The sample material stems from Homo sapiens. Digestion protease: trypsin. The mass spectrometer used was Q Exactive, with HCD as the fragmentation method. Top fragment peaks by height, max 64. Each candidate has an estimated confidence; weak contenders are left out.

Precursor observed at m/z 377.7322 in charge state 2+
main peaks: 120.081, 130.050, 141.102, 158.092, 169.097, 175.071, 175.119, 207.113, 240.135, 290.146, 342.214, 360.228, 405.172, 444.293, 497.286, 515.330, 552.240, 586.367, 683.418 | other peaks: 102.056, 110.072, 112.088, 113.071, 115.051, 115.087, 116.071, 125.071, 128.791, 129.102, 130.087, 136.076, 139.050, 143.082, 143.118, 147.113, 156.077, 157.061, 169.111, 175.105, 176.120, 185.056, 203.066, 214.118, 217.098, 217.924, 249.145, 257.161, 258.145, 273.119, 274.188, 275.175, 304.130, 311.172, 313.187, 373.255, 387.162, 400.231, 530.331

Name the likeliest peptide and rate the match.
{"APAAAVVR": "firm"}

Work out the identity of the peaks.
m/z 175.119: y(1)+
m/z 274.188: y(2)+
m/z 373.255: y(3)+
m/z 444.293: y(4)+
m/z 515.330: y(5)+
m/z 586.367: y(6)+
m/z 683.418: y(7)+
m/z 342.214: y(7)++
m/z 169.097: b(2)+
m/z 240.135: b(3)+
m/z 311.172: b(4)+
m/z 158.092: y(1)-NH3+
m/z 257.161: y(2)-NH3+
m/z 141.102: a(2)+
m/z 115.087: int AA-CO
m/z 143.082: int AA
m/z 214.118: int AAA
m/z 313.187: int AAAV
m/z 112.088: imm(R-NH3)
m/z 176.120: y(1)+ M+1

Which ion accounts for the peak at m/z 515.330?
At m/z 515.330 the ion is y(5)+, which denotes the last 5 residues (AAVVR), charge 1+.

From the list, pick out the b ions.
b2, b3 and b4.

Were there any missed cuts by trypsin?
None.

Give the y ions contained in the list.
y1, y2, y3, y4, y5, y6 and y7.